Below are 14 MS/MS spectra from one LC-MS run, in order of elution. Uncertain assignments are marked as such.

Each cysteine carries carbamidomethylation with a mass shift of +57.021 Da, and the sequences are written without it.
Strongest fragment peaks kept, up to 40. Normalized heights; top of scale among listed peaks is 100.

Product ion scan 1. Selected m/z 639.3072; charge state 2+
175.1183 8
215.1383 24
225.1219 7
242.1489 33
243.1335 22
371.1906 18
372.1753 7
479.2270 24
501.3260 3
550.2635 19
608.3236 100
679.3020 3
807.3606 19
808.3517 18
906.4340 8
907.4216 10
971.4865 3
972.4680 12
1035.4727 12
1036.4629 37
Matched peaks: 225.1219: b_2-NH3, 242.1489: b_2, 371.1906: b_3, 479.2270: y_5, 550.2635: y_6, 679.3020: y_7, 808.3517: y_8, 907.4216: y_9, 1036.4629: y_10
Top candidate: IQEVEQ(+0.98)AGGM(+15.99)AK - probable, 90%; else IQ(+0.98)EVEQAGGM(+15.99)AK - unlikely, 5%
The peaks do not settle the modification site.
Mass error: +2.3 ppm
Stretches of unproven order: I1-Q2, G8-K12

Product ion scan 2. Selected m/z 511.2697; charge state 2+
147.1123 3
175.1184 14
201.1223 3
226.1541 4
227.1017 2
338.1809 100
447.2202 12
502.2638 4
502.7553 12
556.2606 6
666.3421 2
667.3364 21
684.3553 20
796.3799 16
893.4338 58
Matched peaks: 175.1184: y_1, 226.1541: b_2, 227.1017: internal PE, 338.1809: y_2, 447.2202: y_7^2, 502.2638: prec-H2O^2, 502.7553: prec-NH3^2, 556.2606: internal PETIN(+0.98), 666.3421: b_6-H2O, 667.3364: y_5, 684.3553: b_6, 796.3799: y_6, 893.4338: y_7
Top candidate: KPETIN(+0.98)YR - confident, 99%
Mass error: +0.8 ppm
Stretches of unproven order: T4-N6

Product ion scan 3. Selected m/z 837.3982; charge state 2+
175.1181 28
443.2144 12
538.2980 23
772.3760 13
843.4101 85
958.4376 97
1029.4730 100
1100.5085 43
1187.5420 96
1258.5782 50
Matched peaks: 175.1181: y_1, 443.2144: y_3, 772.3760: y_6, 843.4101: y_7, 958.4376: y_8, 1029.4730: y_9, 1100.5085: y_10, 1187.5420: y_11, 1258.5782: y_12
Top candidate: GLSSAASAAN(+0.98)ATVEHMR - confident, 99%
Mass error: -1.2 ppm
Stretches of unproven order: G1-A5, T12-E14, H15-M16

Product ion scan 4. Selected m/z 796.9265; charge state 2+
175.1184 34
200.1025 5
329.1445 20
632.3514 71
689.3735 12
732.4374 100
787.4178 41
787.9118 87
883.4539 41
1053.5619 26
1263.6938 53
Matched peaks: 175.1184: y_1, 200.1025: b_2, 329.1445: b_3, 632.3514: y_12^2, 689.3735: y_6, 787.4178: prec-H2O^2, 787.9118: prec-NH3^2, 883.4539: y_8, 1053.5619: y_10, 1263.6938: y_12
Top candidate: QAEPLGLGHAVLCAR at M+1 - probable, 90%
Stretches of unproven order: Q1-A2, P4-L5, G6-L7, G8-H9, A10-A14

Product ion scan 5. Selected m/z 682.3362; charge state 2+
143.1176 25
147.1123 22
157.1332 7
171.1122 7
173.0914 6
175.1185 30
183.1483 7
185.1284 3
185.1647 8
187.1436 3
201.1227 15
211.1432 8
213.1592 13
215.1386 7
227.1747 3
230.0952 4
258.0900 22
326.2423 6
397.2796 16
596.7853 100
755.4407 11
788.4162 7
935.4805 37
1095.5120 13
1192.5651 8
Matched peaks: 143.1176: a_2, 147.1123: y_1, 171.1122: b_2, 183.1483: internal IP-CO, 211.1432: internal IP, 230.0952: internal PC-CO, 258.0900: internal PC, 596.7853: y_10^2, 788.4162: y_7, 935.4805: y_8, 1095.5120: y_9, 1192.5651: y_10
Top candidate: GIPCFNVEEAVK at M+1 - probable, 85%
Stretches of unproven order: G1-I2, N6-V11

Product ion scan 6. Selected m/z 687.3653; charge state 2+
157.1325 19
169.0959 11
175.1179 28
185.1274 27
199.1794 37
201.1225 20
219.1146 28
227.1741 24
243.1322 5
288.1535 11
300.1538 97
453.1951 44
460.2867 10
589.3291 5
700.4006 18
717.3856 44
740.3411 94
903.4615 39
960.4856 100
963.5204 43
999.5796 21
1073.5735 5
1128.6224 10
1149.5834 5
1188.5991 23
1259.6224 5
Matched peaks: 157.1325: a_2, 175.1179: y_1, 185.1274: b_2, 300.1538: b_3, 460.2867: y_4, 589.3291: y_5, 717.3856: y_6, 903.4615: y_7, 960.4856: y_8, 1073.5735: y_9, 1188.5991: y_10, 1259.6224: y_11
Top candidate: LADLGWQEALTR at M+1 - confident, 99%
Stretches of unproven order: A9-T11

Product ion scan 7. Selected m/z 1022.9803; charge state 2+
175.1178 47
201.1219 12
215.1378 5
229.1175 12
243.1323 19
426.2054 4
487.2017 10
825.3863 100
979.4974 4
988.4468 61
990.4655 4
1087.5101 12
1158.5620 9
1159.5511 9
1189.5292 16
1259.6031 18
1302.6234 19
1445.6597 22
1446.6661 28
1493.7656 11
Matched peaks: 201.1219: internal DL-CO, 215.1378: a_2, 229.1175: internal DL, 243.1323: b_2, 426.2054: internal PGRD, 487.2017: b_4, 825.3863: y_7, 988.4468: y_8, 1087.5101: y_9, 1158.5620: y_10, 1259.6031: y_11, 1445.6597: y_13, 1446.6661: y_13 13C
Top candidate: IEEDLGETAVYPGRDAFY - probable, 90%
Mass error: +1.7 ppm
Specificity: one end was not made by the enzyme
Stretches of unproven order: I1-E2, E3-D4, G6-E7, P12-Y18

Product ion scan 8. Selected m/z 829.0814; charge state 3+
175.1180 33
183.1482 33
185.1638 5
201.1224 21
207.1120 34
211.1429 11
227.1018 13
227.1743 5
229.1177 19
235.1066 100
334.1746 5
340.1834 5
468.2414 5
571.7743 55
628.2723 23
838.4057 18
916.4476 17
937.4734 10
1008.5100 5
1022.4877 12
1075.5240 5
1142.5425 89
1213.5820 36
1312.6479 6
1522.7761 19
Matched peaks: 183.1482: internal PI-CO, 207.1120: a_2, 211.1429: internal PI, 227.1018: internal PE, 235.1066: b_2, 334.1746: b_3, 340.1834: internal PIE, 468.2414: internal PIEQ, 571.7743: y_10^2, 628.2723: internal PIEQC, 916.4476: y_8, 1075.5240: y_19^2, 1142.5425: y_10, 1213.5820: y_11, 1312.6479: y_12, 1522.7761: y_14
Top candidate: YAVPIEQCPIVAPEFEDAHGIK at M+2 - probable, 90%
Stretches of unproven order: Y1-A2, P4-C8, P9-I10, P13-E14, F15-K22

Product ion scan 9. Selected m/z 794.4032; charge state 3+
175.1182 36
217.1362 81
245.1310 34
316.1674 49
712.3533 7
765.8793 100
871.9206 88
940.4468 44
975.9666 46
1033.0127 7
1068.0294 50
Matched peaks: 175.1182: y_1, 217.1362: a_2, 245.1310: b_2, 316.1674: b_3, 712.3533: y_17^3, 765.8793: y_11^2, 871.9206: y_13^2, 940.4468: y_14^2, 975.9666: y_15^2, 1068.0294: y_17^2
Top candidate: MIALAHPDYRPLLEEYYER at M+2 - probable, 90%
Stretches of unproven order: M1-I2, P7-D8, Y9-E18

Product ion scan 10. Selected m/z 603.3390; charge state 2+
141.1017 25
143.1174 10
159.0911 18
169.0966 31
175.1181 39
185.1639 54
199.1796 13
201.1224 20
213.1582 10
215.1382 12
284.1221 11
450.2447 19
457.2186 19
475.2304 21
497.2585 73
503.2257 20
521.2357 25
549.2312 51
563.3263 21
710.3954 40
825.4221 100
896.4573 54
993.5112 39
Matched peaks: 141.1017: internal PA-CO, 169.0966: internal PA, 175.1181: y_1, 185.1639: a_2, 213.1582: b_2, 284.1221: internal PAD, 450.2447: y_4, 497.2585: y_9^2, 563.3263: y_5, 710.3954: y_6, 825.4221: y_7, 896.4573: y_8, 993.5112: y_9
Top candidate: LVPADFIGFAR - confident, 99%
Mass error: +2.5 ppm
Stretches of unproven order: L1-V2, G8-A10

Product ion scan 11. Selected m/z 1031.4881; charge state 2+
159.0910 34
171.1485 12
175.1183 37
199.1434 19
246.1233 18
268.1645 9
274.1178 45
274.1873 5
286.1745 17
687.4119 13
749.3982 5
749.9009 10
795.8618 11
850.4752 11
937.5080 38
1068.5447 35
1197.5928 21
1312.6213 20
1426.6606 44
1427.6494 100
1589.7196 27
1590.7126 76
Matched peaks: 159.0910: immonium W, 171.1485: a_2, 175.1183: y_1, 199.1434: b_2, 246.1233: internal SW-CO, 268.1645: b_3-H2O, 274.1178: internal SW, 274.1873: y_2, 286.1745: b_3, 687.4119: y_6, 795.8618: y_13^2, 850.4752: y_7, 937.5080: y_8, 1068.5447: y_9, 1197.5928: y_10, 1312.6213: y_11, 1427.6494: y_12, 1590.7126: y_13
Top candidate: VVSWYDN(+0.98)EMSYTAQLVR - probable, 95%
Mass error: +5.0 ppm
Stretches of unproven order: T12-L15

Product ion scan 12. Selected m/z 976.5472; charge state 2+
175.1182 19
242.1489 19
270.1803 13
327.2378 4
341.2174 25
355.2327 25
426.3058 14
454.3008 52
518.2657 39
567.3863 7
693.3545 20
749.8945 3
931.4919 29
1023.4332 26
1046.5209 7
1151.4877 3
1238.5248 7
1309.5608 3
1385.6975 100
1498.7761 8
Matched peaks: 175.1182: y_1, 242.1489: b_3, 270.1803: internal GLV, 327.2378: a_4, 355.2327: b_4, 426.3058: a_5, 454.3008: b_5, 518.2657: y_5, 567.3863: b_6, 693.3545: y_13^2, 749.8945: y_14^2, 931.4919: y_9, 1046.5209: y_10, 1385.6975: y_13, 1498.7761: y_14
Top candidate: AIGLVIPELN(+0.98)GKLDGSAQR - probable, 90%
Mass error: +3.1 ppm
Stretches of unproven order: A1-G3, P7-L9, G11-D14, G15-Q18

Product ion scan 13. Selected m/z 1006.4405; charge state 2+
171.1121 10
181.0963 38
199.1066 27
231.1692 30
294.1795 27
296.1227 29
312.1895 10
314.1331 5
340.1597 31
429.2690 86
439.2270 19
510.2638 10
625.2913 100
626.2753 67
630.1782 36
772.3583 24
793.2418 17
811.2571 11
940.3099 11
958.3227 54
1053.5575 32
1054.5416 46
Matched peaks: 231.1692: y_2, 294.1795: internal PTL-H2O, 296.1227: internal DPT-H2O, 312.1895: internal PTL, 314.1331: internal DPT, 340.1597: internal PNQ, 429.2690: y_4, 439.2270: internal PNQV, 510.2638: internal PNQVA, 625.2913: internal PNQVAD, 630.1782: b_6-H2O, 793.2418: b_7-H2O, 811.2571: b_7, 940.3099: b_8-H2O, 958.3227: b_8, 1053.5575: y_10
Top candidate: EGGCEDYFPNQVADPTLV at M+1 - possible, 45%; else EGGCEDYFPN(+0.98)QVADPTLV - unlikely, 10%
A deamidated peptide is hard to tell from a heavier isotope of the unmodified one.

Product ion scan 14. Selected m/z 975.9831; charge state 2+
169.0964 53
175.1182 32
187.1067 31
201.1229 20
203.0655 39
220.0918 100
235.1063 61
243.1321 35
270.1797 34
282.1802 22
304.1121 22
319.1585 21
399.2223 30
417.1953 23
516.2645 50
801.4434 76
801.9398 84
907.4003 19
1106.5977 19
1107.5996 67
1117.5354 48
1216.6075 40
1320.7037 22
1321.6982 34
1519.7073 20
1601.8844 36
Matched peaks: 203.0655: y_2-NH3, 220.0918: y_2, 270.1797: b_3, 304.1121: internal STD, 319.1585: y_3, 399.2223: b_4, 417.1953: internal STDI, 907.4003: b_8, 1117.5354: b_10, 1216.6075: b_11, 1519.7073: b_14
Top candidate: GVLEYTEDPIVSTDIVSN - probable, 90%
Mass error: +2.4 ppm
Specificity: one end was not made by the enzyme
Stretches of unproven order: G1-L3, Y5-D8, P9-I10, S12-D14, S17-N18

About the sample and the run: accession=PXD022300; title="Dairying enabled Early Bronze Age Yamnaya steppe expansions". Ancient dental calculus from individuals of the western Eurasian steppe, from the Eneolithic to the Late Bronze Age, was analysed by shotgun palaeoproteomics. The aim was to detect dietary milk proteins and their animal source, and to test whether dairying began at the start of the Early Bronze Age. Each run is one individual's calculus extract. Sample details: organism: Homo sapiens; material: dental calculus (ancient). For digestion, trypsin was used. Tandem mass spectra were obtained on Q Exactive HF.